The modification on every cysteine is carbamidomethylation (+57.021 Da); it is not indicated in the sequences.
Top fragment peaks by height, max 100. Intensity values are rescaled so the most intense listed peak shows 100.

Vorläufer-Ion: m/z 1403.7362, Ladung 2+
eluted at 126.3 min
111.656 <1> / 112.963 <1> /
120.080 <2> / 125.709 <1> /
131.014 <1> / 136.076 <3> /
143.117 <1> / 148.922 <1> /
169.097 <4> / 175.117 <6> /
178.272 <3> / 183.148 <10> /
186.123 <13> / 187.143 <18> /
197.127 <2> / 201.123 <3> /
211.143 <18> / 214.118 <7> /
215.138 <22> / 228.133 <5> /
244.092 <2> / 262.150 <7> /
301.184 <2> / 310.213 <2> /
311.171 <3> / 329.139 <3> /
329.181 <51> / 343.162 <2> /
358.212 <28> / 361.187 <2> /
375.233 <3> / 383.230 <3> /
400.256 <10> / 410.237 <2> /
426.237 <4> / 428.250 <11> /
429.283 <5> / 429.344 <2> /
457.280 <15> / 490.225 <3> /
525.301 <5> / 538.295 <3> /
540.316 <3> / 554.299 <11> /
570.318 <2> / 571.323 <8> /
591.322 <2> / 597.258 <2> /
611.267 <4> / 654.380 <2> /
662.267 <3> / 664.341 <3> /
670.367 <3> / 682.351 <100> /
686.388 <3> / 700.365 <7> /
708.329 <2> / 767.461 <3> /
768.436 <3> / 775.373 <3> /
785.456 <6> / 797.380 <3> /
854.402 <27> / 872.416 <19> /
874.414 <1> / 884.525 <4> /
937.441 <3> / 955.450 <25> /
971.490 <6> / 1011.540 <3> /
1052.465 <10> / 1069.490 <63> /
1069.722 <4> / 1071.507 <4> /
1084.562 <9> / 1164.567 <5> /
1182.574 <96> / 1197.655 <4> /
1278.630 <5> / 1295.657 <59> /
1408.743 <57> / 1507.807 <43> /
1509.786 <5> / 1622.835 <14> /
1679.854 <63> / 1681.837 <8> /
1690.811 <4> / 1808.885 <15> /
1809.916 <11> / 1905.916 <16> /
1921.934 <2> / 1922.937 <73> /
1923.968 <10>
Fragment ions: 175.117 (y1 +R), 262.150 (y2 +S), 375.233 (y3 +I), 538.295 (y4 +Y), 682.351 (y6 +GS), 797.380 (y7 +D), 854.402 (y8 +G), 955.450 (y9 +T), 1069.490 (y10 +N), 1182.574 (y11 +I), 1295.657 (y12 +I), 1408.743 (y13 +L), 1507.807 (y14 +V), 1622.835 (y15 +D), 1679.854 (y16 +G), 1808.885 (y17 +E), 1922.937 (y18 +N), 215.138 (b2 +TL), 329.181 (b3 +N), 428.250 (b4 +V), 525.301 (b5 +P), 785.456 (b7 +LF), 884.525 (b8 +V), 358.212 (y3-NH3), 664.341 (y6-H2O), 937.441 (y9-H2O), 1052.465 (y10-NH3), 1164.567 (y11-H2O), 1278.630 (y12-NH3), 1905.916 (y18-NH3), 197.127 (b2-H2O), 311.171 (b3-H2O), 410.237 (b4-H2O), 768.436 (b7-NH3), 187.143 (a2), 301.184 (a3), 400.256 (a4), 183.148 (int(PL-CO)), 186.123 (int(NV-CO)), 201.123 (int(IS)), 211.143 (int(PL)), 214.118 (int(NV)), 228.133 (int(LN)), 244.092 (int(NE)), 310.213 (int(VPL)), 343.162 (int(VNE)), 361.187 (int(FVN)), 457.280 (int(VPLF)), 571.323 (int(PLFVN)), 700.365 (int(PLFVNE)), 120.080 (Imm-F), 136.076 (Imm-Y)
Assignment: TLNVPLFVNEGDVLIINTGDGSYISR
Conf.: 99%
Theoretical neutral mass: 2805.4549 Da; Mass error: +1.1 ppm; Share of listed intensity explained: 85%; Bond coverage: 22 of 25; Taxon: Staphylococcus aureus; Termini: one end was not made by the enzyme; Stretches of unproven order: T1-L2, L6-F7, G21-S22

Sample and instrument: Species sampled: Staphylococcus aureus. Proteins were proteolysed with trypsin. Run on Orbitrap Fusion Lumos.